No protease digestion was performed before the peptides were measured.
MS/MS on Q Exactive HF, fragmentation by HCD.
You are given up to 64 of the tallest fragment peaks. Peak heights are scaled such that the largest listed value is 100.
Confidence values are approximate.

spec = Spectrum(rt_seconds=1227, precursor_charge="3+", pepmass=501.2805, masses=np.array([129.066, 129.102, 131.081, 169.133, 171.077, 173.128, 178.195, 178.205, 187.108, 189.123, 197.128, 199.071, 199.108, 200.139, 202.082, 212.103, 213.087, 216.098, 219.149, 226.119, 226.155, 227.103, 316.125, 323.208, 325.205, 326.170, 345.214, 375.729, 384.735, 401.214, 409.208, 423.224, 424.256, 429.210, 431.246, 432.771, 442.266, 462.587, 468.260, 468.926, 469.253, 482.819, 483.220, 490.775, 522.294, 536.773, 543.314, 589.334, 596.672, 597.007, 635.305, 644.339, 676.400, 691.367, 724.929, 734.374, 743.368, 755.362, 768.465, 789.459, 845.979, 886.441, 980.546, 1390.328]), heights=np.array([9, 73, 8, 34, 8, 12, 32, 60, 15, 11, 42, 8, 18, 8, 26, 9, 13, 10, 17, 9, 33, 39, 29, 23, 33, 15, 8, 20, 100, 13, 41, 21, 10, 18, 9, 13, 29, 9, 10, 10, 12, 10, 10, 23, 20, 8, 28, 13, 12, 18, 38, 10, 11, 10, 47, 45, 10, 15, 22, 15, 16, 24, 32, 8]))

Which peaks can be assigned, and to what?
a2 = 169.133, b2 = 197.128, internal PPK = 323.208, b3 = 326.170, y3 = 345.214, y7-H2O++ = 375.729, y7++ = 384.735, internal PVPD = 409.208, b4 = 423.224, y4-H2O = 424.256, y4 = 442.266, y13+++ = 468.260, y9++ = 490.775, b5 = 522.294, y5 = 543.314, internal PEPVPD = 635.305, b7 = 734.374, y7 = 768.465, y9 = 980.546

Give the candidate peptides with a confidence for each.
VPEPVPDPKTPPKT
ID confidence: near certain